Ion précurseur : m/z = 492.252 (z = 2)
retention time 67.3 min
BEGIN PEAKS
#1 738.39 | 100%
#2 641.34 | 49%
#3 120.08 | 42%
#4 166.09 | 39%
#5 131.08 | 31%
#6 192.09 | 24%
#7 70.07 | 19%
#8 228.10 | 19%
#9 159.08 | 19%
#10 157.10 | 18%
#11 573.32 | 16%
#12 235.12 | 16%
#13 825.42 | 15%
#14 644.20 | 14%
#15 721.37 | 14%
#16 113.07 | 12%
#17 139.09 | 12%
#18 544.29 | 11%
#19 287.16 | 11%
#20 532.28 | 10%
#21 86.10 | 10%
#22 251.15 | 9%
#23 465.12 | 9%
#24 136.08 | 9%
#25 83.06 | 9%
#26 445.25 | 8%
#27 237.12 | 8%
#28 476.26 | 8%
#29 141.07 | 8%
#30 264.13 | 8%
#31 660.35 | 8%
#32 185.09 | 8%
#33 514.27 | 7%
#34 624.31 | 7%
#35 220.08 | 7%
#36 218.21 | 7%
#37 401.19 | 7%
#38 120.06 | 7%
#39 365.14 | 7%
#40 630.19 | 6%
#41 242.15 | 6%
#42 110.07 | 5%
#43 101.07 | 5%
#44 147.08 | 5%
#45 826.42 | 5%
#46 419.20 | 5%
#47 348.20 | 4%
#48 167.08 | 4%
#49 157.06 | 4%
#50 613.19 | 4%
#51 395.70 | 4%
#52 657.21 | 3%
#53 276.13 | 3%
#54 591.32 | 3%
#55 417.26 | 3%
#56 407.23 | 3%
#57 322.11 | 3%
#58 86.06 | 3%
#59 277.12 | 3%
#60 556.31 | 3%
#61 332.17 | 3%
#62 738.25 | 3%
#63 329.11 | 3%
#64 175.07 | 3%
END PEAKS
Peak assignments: {"y1 +F": 166.09, "y3 +LQ": 407.23, "y4 +H": 544.29, "y5 +P": 641.34, "y6 +P": 738.39, "y7 +S": 825.42, "b2 +AS": 159.08, "y2-H2O": 276.13, "y2-NH3": 277.12, "y4-NH3²⁺": 264.13, "y5-NH3": 624.31, "y6-NH3": 721.37, "b2-H2O": 141.07, "b3-H2O": 228.10, "b8-NH3²⁺": 401.19, "a2": 131.08, "int(SS-CO)": 147.08, "int(SS-H2O)": 157.06, "int(SP-CO)": 157.10, "int(SP-H2O)": 167.08, "int(SS)": 175.07, "int(SP)": 185.09, "int(PH)": 235.12, "int(LQ)": 242.15, "int(HL)": 251.15, "int(PPH)": 332.17, "int(PHL)": 348.20, "int(SPPH)": 419.20, "int(PPHL)": 445.25, "int(PHLQ)": 476.26, "int(PPHLQ)": 573.32, "imm(P)": 70.07, "imm(L/I)": 86.10, "imm(Q)": 101.07, "imm(H)": 110.07, "imm(F)": 120.08}
Proposed peptides:
1. ASSPPHLQF: secure, 99%
Mods: none | Bond coverage: 6 of 8 | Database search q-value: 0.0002 | Protein match: Progestin and adipoQ receptor family member 4 (PAQR4, Q8N4S7) | Protein's organism: Homo sapiens | Observed mass: 982.489 Da | Order not shown by the fragments: A1-S2, L7-Q8

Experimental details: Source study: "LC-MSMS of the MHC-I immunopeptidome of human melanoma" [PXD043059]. The origin of the sample is Homo sapiens. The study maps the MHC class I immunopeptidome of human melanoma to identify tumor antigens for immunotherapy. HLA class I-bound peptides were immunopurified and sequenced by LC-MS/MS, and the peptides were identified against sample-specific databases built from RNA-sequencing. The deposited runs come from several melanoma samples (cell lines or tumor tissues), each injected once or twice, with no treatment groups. Sample details: extract: MHC class I immunoprecipitated peptides. The spectra come from peptides that were not subjected to protease digestion. Tandem mass spectra were obtained on orbitrap.